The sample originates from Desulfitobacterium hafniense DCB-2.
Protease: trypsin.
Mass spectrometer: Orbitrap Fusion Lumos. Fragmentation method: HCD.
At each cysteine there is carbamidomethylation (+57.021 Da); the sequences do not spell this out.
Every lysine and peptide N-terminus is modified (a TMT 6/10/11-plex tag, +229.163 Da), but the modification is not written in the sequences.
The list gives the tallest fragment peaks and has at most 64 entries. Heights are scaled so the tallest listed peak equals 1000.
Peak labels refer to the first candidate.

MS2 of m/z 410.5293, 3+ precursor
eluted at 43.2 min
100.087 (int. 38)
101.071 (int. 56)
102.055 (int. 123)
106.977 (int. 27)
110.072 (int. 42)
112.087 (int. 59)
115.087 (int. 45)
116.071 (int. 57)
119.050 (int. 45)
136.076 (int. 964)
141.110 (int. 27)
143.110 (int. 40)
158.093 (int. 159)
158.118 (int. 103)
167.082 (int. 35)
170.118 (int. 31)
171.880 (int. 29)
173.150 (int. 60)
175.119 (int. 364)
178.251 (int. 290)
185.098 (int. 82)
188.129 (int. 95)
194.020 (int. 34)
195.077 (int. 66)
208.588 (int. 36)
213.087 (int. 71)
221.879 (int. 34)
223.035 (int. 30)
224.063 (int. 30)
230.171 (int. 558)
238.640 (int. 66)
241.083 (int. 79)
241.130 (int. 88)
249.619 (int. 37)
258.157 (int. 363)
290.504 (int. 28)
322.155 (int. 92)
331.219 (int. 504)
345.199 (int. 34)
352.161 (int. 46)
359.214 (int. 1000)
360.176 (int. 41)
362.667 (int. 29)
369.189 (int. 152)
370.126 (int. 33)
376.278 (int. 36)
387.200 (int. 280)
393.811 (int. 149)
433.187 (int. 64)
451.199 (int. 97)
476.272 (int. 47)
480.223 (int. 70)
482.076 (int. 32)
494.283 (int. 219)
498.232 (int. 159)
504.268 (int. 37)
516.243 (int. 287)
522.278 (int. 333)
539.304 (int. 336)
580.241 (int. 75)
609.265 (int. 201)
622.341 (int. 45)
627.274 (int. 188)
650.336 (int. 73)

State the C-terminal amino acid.
Arginine, written R.

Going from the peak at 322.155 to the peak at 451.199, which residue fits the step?
Delta = 129.044; match: glutamate (E) (residue mass 129.043).

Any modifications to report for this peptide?
Yes. Modification list: oxidation on M6.

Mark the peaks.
{"b1": 359.214, "immonium Y": 136.076, "cleaved tag": 230.171, "a1": 331.219, "y1": 175.119, "y2-64": 258.157, "b2": 522.278, "y4-64": 516.243, "y3-64": 387.200, "a2": 494.283, "y1-17": 158.093, "immonium E": 102.055, "y3": 451.199, "y2": 322.155, "y4": 580.241, "b3": 650.336, "y3-18": 433.187, "immonium R-17": 112.087, "immonium Q": 101.071, "a3": 622.341, "b2-18": 504.268}

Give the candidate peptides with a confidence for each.
- EYQEEM[Oxidation]R - almost certain, 99%